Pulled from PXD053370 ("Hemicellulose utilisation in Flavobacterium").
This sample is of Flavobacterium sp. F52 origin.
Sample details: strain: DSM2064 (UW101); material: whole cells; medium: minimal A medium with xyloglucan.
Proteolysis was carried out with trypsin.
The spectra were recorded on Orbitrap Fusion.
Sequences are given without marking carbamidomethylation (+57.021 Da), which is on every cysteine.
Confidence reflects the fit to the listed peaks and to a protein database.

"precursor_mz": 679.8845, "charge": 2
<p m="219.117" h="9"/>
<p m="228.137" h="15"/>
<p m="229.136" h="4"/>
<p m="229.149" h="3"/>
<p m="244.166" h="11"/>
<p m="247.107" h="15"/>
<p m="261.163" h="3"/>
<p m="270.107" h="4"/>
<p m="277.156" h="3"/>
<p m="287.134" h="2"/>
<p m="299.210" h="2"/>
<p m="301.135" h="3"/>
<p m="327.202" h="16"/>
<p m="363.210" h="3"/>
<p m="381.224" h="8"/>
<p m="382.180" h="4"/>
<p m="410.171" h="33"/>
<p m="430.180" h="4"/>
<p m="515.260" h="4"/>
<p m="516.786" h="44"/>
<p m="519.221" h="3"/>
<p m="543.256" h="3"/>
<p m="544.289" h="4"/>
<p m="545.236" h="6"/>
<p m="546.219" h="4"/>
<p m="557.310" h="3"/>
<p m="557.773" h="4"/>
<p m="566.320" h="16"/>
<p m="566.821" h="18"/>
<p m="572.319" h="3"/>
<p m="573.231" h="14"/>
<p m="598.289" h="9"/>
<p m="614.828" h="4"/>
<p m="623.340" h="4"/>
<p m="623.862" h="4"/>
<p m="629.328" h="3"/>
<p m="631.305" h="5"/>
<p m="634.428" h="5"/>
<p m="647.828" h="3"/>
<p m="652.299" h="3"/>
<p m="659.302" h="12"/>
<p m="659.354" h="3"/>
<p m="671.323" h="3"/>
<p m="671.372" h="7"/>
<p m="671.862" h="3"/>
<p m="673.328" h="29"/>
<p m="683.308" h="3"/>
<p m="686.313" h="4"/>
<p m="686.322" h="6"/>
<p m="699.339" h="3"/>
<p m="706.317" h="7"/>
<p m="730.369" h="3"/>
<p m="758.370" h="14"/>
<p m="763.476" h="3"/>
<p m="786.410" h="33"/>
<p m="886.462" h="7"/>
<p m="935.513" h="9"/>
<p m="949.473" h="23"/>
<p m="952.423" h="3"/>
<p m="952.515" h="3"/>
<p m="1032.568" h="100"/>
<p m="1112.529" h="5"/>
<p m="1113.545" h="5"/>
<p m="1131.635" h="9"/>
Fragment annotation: y5 (634.428), y6 +E (763.476), y8 +GD (935.513), y9 +P (1032.568), y9++ (516.786), y10 +V (1131.635), y10++ (566.320), y11++ +N (623.340), b2 +IN (228.137), b3 +V (327.202), y10-H2O++ (557.310), y11-NH3++ (614.828), a3 (299.210), precursor-NH3++ (671.372), internal-PGD (270.107), internal-PGDEF (546.219), internal-PGDEFL (659.302), y10++ isotope (566.821)
Candidate peptides:
  INVPGDEFLVKK (firm, 99%)
Calculated monoisotopic mass: 1357.7606 Da
Error: -4.5 ppm